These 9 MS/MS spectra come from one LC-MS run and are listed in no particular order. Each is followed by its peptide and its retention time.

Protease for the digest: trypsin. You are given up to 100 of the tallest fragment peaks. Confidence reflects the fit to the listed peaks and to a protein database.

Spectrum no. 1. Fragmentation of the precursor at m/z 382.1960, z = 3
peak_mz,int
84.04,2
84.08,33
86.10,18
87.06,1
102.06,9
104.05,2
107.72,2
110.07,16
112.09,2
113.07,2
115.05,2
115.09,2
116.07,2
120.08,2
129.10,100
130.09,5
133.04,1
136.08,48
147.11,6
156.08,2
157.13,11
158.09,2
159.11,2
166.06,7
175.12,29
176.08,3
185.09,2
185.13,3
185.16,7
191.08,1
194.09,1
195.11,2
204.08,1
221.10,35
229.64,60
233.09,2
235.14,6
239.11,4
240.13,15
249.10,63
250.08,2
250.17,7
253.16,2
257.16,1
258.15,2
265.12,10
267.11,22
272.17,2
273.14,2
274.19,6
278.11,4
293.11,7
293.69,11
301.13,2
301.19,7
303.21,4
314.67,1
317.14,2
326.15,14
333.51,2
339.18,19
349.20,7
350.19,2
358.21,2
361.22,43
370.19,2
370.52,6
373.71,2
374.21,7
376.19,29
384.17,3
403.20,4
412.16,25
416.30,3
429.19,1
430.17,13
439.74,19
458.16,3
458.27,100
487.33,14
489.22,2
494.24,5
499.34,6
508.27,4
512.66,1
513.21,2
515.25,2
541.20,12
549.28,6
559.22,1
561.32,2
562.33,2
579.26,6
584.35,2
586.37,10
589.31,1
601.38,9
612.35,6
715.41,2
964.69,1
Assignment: EHYEKPSVR (high)
Interpreted peaks: 84.04: imm E-H2O | 84.08: imm K-NH3 | 102.06: a_1 | 110.07: imm H | 112.09: imm R-NH3 | 136.08: imm Y | 158.09: y_1-NH3 | 175.12: y_1 | 185.09: internal PS | 229.64: y_4²⁺ | 239.11: a_2 | 240.13: internal EK-H2O | 249.10: b_2-H2O | 257.16: y_2-NH3 | 258.15: internal EK | 265.12: internal YE-CO | 267.11: b_2 | 273.14: internal HY-CO | 274.19: y_2 | 293.11: internal YE | 293.69: y_5²⁺ | 301.13: internal HY | 339.18: y_8³⁺ | 349.20: y_6-H2O²⁺ | 358.21: y_6²⁺ | 361.22: y_3 | 376.19: prec-H2O³⁺ | 384.17: b_6-NH3²⁺ | 412.16: b_3-H2O | 430.17: b_3 | 439.74: y_7²⁺ | 458.27: y_4 | 508.27: y_8²⁺ | 541.20: b_4-H2O | 559.22: b_4 | 586.37: y_5 | 715.41: y_6
Retention time: 11.5 min

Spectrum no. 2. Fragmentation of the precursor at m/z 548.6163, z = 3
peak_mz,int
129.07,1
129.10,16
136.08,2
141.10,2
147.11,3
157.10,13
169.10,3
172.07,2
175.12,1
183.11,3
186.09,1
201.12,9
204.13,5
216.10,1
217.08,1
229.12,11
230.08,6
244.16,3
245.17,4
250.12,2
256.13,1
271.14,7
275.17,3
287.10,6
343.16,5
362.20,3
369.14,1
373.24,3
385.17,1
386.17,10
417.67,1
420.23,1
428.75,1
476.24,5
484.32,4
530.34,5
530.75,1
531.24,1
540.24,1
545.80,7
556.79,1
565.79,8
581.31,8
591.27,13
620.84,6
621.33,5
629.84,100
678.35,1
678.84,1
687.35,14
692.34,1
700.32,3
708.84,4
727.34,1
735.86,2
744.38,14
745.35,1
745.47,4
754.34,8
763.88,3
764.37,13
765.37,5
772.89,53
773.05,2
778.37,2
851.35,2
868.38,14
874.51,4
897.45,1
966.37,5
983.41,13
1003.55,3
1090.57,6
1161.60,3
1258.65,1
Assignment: VGNDPASEESKNLRK (high)
Interpreted peaks: 129.10: a_2 | 141.10: internal PA-CO | 147.11: y_1 | 157.10: b_2 | 169.10: internal PA | 172.07: internal GN | 217.08: internal SE | 230.08: internal ND | 256.13: internal PAS | 271.14: b_3 | 287.10: internal GND | 369.14: b_4-NH3 | 373.24: y_6²⁺ | 386.17: b_4 | 428.75: y_7-H2O²⁺ | 530.34: y_4 | 545.80: y_9²⁺ | 581.31: y_10²⁺ | 620.84: y_11-H2O²⁺ | 621.33: y_11-NH3²⁺ | 629.84: y_11²⁺ | 678.35: y_12-H2O²⁺ | 678.84: y_12-NH3²⁺ | 687.35: y_12²⁺ | 735.86: y_13-NH3²⁺ | 744.38: y_13²⁺ | 745.47: y_6 | 763.88: y_14-H2O²⁺ | 764.37: y_14-NH3²⁺ | 772.89: y_14²⁺ | 874.51: y_7 | 1003.55: y_8 | 1090.57: y_9
Retention time: 15.5 min

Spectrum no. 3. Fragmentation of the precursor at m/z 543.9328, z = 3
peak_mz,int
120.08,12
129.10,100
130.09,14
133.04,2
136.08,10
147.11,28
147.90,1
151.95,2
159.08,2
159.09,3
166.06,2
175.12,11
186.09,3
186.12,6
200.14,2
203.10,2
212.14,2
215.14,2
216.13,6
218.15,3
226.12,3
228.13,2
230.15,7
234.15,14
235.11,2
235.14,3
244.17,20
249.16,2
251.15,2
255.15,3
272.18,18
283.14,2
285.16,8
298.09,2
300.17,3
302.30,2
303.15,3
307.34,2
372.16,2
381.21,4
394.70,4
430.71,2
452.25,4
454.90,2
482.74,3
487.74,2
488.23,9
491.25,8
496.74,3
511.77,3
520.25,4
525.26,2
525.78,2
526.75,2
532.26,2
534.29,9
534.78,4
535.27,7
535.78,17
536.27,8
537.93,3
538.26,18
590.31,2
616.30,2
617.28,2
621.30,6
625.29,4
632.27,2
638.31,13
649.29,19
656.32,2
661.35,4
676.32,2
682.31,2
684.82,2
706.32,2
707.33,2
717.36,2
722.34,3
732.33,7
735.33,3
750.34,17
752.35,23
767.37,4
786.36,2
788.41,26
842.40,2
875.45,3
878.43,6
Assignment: YRAEETKNGEAFSK (high)
Interpreted peaks: 120.08: imm F | 129.10: y_1-H2O | 130.09: y_1-NH3 | 136.08: imm Y | 147.11: y_1 | 212.14: internal TK-H2O | 216.13: y_2-H2O | 230.15: internal TK | 234.15: y_2 | 235.11: internal FS | 303.15: b_2-NH3 | 381.21: y_3 | 430.71: b_7-H2O²⁺ | 452.25: y_4 | 482.74: y_9-NH3²⁺ | 487.74: b_8-H2O²⁺ | 488.23: b_8-NH3²⁺ | 491.25: y_9²⁺ | 496.74: b_8²⁺ | 520.25: b_4 | 537.93: prec-H2O³⁺ | 538.26: prec-NH3³⁺ | 621.30: a_5 | 625.29: b_11²⁺ | 632.27: b_5-NH3 | 638.31: y_6 | 649.29: b_5 | 722.34: a_6 | 732.33: b_6-H2O | 735.33: y_7-NH3 | 750.34: b_6 | 752.35: y_7 | 878.43: b_7
Retention time: 14.4 min

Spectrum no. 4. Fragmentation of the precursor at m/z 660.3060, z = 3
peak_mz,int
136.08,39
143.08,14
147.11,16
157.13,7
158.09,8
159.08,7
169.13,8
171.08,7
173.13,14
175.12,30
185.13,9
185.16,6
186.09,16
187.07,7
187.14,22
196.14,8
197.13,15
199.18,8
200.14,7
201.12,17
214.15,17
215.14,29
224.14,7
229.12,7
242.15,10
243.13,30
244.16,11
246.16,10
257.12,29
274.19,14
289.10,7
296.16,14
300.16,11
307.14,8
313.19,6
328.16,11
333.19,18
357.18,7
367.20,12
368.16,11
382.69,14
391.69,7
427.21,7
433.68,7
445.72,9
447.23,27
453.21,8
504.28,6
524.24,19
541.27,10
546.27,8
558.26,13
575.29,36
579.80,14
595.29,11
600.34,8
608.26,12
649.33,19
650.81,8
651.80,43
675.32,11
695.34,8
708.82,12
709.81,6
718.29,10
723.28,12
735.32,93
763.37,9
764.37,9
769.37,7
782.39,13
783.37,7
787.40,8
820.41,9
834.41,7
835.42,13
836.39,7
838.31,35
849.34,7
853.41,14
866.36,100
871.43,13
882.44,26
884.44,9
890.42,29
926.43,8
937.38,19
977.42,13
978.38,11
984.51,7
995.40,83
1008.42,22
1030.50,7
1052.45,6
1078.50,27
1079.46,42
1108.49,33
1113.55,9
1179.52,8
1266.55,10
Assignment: AANAGGVATSALEMC(cam)QNSAR (high)
Interpreted peaks: 143.08: b_2 | 157.13: internal AL-CO | 158.09: y_1-NH3 | 159.08: internal SA | 175.12: y_1 | 185.13: internal AL | 186.09: internal AN | 215.14: internal LE-CO | 243.13: internal LE | 246.16: y_2 | 257.12: b_3 | 289.10: internal C(cam)Q | 300.16: a_4 | 328.16: b_4 | 333.19: y_3 | 368.16: y_6²⁺ | 433.68: y_7²⁺ | 447.23: y_4 | 524.24: b_7-NH3 | 541.27: b_7 | 558.26: y_5-NH3 | 575.29: y_5 | 595.29: b_8-NH3 | 695.34: b_9-H2O | 718.29: y_6-NH3 | 735.32: y_6 | 782.39: b_10-H2O | 849.34: y_7-NH3 | 853.41: b_11-H2O | 866.36: y_7 | 871.43: b_11 | 978.38: y_8-NH3 | 984.51: b_12 | 995.40: y_8 | 1108.49: y_9 | 1113.55: b_13 | 1179.52: y_10 | 1266.55: y_11
Retention time: 38.4 min

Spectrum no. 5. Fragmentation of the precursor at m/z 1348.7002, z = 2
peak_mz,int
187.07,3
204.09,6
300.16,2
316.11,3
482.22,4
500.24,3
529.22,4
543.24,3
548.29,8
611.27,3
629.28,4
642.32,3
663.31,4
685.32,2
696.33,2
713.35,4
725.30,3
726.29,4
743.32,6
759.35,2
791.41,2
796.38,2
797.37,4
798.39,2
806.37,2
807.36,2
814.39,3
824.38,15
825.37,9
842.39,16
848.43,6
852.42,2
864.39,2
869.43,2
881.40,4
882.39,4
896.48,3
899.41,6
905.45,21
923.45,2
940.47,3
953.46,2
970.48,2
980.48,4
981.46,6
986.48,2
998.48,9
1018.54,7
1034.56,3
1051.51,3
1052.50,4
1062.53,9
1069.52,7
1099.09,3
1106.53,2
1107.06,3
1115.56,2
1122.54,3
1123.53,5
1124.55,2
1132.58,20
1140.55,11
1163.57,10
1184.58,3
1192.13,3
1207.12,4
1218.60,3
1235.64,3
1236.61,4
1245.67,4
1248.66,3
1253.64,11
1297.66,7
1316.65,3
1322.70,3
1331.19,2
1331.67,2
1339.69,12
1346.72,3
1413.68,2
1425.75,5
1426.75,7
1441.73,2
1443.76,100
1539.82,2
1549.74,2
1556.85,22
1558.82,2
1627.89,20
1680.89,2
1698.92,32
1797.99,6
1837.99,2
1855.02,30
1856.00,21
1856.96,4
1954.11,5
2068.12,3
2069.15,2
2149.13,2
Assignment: EALGEENVGVAALPTINIGGKDC(cam)QLK (high)
Interpreted peaks: 187.07: internal GE | 300.16: internal LGE | 316.11: internal GEE | 482.22: b_5-H2O | 500.24: b_5 | 548.29: y_4 | 611.27: b_6-H2O | 629.28: b_6 | 663.31: y_5 | 726.29: b_7-NH3 | 743.32: b_7 | 791.41: y_6 | 824.38: b_8-H2O | 825.37: b_8-NH3 | 842.39: b_8 | 848.43: y_7 | 881.40: b_9-H2O | 882.39: b_9-NH3 | 899.41: b_9 | 905.45: y_8 | 970.48: a_10 | 980.48: b_10-H2O | 981.46: b_10-NH3 | 998.48: b_10 | 1018.54: y_9 | 1051.51: b_11-H2O | 1052.50: b_11-NH3 | 1069.52: b_11 | 1099.09: y_21²⁺ | 1115.56: y_10-NH3 | 1122.54: b_12-H2O | 1123.53: b_12-NH3 | 1132.58: y_10 | 1140.55: b_12 | 1192.13: y_23²⁺ | 1236.61: b_13-NH3 | 1245.67: y_11 | 1248.66: y_24²⁺ | 1253.64: b_13 | 1339.69: prec-H2O²⁺ | 1346.72: y_12 | 1425.75: y_13-H2O | 1426.75: y_13-NH3 | 1443.76: y_13 | 1539.82: y_14-NH3 | 1556.85: y_14 | 1627.89: y_15 | 1698.92: y_16 | 1797.99: y_17 | 1837.99: y_18-NH3 | 1855.02: y_18 | 2068.12: y_20 | 2149.13: b_22
Retention time: 52.5 min

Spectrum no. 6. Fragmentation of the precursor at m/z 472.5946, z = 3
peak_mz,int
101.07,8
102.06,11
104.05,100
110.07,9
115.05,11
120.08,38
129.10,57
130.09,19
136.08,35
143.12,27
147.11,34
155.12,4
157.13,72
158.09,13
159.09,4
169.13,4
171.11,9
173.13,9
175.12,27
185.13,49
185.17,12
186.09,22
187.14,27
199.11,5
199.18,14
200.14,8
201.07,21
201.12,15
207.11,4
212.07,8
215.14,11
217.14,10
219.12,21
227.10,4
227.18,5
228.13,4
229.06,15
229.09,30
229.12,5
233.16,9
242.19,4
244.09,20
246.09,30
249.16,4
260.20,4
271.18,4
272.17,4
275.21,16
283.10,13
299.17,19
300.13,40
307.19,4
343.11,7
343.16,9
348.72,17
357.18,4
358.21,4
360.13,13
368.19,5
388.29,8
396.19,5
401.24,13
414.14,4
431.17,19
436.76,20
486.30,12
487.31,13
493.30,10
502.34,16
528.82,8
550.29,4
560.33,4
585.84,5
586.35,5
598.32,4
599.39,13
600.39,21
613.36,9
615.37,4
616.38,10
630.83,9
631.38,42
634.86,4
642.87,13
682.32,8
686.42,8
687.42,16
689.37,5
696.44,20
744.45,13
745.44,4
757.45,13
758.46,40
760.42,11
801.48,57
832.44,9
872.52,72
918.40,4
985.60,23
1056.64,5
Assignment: MNNALAGIENLKK (high)
Interpreted peaks: 102.06: imm E | 104.05: imm M | 129.10: y_1-H2O | 130.09: y_1-NH3 | 147.11: y_1 | 229.06: b_2-NH3 | 246.09: b_2 | 275.21: y_2 | 299.17: internal NAL | 300.13: internal NNA | 307.19: y_5-H2O²⁺ | 343.11: b_3-NH3 | 357.18: internal IEN | 360.13: b_3 | 388.29: y_3 | 401.24: y_7²⁺ | 414.14: b_4-NH3 | 431.17: b_4 | 436.76: y_8²⁺ | 493.30: y_9²⁺ | 502.34: y_4 | 528.82: y_10²⁺ | 585.84: y_11²⁺ | 586.35: y_11²⁺ 13C | 613.36: y_5-H2O | 631.38: y_5 | 642.87: y_12²⁺ | 801.48: y_7 | 872.52: y_8 | 985.60: y_9 | 1056.64: y_10
Retention time: 35.9 min

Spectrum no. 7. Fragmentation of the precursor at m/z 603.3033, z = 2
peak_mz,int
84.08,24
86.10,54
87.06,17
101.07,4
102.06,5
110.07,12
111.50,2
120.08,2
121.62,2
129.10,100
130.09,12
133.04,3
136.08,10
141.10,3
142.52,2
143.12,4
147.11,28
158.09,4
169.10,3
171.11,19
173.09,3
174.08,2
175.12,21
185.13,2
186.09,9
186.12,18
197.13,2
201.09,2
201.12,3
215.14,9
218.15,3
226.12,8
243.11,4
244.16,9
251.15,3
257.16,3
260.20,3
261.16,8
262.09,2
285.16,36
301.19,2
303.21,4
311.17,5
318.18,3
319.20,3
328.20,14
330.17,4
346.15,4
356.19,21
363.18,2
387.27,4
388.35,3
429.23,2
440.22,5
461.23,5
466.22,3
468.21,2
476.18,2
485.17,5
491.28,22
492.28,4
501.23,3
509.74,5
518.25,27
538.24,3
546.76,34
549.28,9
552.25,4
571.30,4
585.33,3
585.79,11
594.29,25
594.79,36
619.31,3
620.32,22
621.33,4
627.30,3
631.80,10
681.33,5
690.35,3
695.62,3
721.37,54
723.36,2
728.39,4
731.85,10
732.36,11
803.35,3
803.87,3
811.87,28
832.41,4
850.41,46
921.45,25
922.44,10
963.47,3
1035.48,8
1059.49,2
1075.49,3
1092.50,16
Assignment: LGNAETEGMRK (high)
Interpreted peaks: 84.08: imm K-NH3 | 86.10: imm L/I | 87.06: imm N | 102.06: imm E | 129.10: y_1-H2O | 130.09: y_1-NH3 | 143.12: a_2 | 147.11: y_1 | 158.09: internal NA-CO | 171.11: b_2 | 173.09: internal AE-CO | 186.09: internal NA | 201.09: internal AE | 243.11: internal GNA | 257.16: a_3 | 285.16: b_3 | 303.21: y_2 | 328.20: a_4 | 356.19: b_4 | 461.23: y_8²⁺ | 468.21: b_5-NH3 | 491.28: y_4 | 509.74: y_9-NH3²⁺ | 518.25: y_9²⁺ | 538.24: y_10-NH3²⁺ | 546.76: y_10²⁺ | 594.29: prec-H2O²⁺ | 594.79: prec-NH3²⁺ | 620.32: y_5 | 721.37: y_6 | 832.41: y_7-H2O | 850.41: y_7 | 921.45: y_8 | 1035.48: y_9 | 1059.49: b_10 | 1075.49: y_10-NH3 | 1092.50: y_10
Retention time: 14.3 min

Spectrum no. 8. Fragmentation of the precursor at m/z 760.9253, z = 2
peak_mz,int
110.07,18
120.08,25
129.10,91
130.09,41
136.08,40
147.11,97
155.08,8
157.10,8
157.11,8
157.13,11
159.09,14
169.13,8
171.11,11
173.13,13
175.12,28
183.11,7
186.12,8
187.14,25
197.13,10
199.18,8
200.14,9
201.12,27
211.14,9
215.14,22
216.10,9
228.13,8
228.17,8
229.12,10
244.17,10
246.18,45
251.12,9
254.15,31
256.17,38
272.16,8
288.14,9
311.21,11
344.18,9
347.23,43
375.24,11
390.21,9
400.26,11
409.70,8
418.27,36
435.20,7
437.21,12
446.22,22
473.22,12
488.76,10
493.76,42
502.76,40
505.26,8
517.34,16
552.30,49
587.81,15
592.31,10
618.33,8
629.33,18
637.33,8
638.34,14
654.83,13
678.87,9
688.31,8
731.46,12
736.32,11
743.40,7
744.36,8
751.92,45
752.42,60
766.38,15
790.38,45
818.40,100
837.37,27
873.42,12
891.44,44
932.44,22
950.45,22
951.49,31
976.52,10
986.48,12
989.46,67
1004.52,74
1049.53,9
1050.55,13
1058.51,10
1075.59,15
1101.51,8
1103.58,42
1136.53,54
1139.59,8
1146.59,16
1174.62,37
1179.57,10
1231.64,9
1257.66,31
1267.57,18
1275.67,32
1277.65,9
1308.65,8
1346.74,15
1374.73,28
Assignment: RYANIGDTIVATVK (high)
Interpreted peaks: 129.10: y_1-H2O | 130.09: y_1-NH3 | 136.08: imm Y | 147.11: y_1 | 171.11: internal IG | 173.13: internal TV-CO | 183.11: internal TV-H2O | 187.14: internal TI-CO | 197.13: internal TI-H2O | 200.14: internal NI-CO | 201.12: internal TV | 215.14: internal TI | 228.13: internal NI | 228.17: y_2-H2O | 246.18: y_2 | 254.15: internal VAT-H2O | 272.16: internal VAT | 347.23: y_3 | 400.26: y_4-H2O | 418.27: y_4 | 437.21: b_8-H2O²⁺ | 446.22: b_8²⁺ | 493.76: b_9-H2O²⁺ | 502.76: b_9²⁺ | 505.26: b_4 | 517.34: y_5 | 552.30: b_10²⁺ | 587.81: b_11²⁺ | 618.33: b_5 | 629.33: b_12-H2O²⁺ | 638.34: b_12²⁺ | 678.87: b_13-H2O²⁺ | 731.46: y_7 | 751.92: prec-H2O²⁺ | 752.42: prec-NH3²⁺ | 790.38: b_7 | 873.42: b_8-H2O | 891.44: b_8 | 976.52: a_9 | 1004.52: b_9 | 1075.59: a_10 | 1103.58: b_10 | 1174.62: b_11 | 1257.66: b_12-H2O | 1275.67: b_12 | 1346.74: y_13-H2O | 1374.73: b_13
Retention time: 39.7 min

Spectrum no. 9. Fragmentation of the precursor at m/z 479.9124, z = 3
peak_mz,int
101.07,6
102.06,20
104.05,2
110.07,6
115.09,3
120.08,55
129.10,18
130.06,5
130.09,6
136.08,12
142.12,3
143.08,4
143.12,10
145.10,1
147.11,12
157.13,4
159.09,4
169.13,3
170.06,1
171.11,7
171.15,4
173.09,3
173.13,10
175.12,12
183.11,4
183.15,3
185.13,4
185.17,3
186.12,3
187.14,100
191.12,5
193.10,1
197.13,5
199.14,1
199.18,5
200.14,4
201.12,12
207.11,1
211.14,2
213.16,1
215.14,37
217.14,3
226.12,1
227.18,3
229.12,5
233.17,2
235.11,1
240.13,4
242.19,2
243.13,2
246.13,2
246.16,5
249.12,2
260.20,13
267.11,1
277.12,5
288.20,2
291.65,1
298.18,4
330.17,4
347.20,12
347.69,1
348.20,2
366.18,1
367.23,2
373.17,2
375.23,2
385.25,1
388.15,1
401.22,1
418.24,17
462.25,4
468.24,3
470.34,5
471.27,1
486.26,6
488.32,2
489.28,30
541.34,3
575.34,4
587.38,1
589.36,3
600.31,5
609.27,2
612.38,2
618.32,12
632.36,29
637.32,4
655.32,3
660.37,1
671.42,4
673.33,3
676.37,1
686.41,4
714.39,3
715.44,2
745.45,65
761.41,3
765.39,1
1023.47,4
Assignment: LTTVEEFEAATAR (high)
Interpreted peaks: 102.06: imm E | 115.09: internal AA-CO | 120.08: imm F | 143.08: internal AA | 145.10: internal AT-CO | 173.09: internal AT | 173.13: internal TV-CO | 175.12: y_1 | 183.11: internal TV-H2O | 187.14: a_2 | 197.13: b_2-H2O | 201.12: internal TV | 215.14: b_2 | 229.12: internal VE | 246.16: y_2 | 249.12: internal EF-CO | 277.12: internal EF | 298.18: b_3-H2O | 330.17: y_3-NH3 | 347.20: y_3 | 373.17: internal EAAT | 418.24: y_4 | 471.27: y_5-H2O | 489.28: y_5 | 600.31: y_6-H2O | 618.32: y_6 | 655.32: b_6-H2O | 673.33: b_6 | 765.39: y_7 | 1023.47: y_9
Retention time: 45.8 min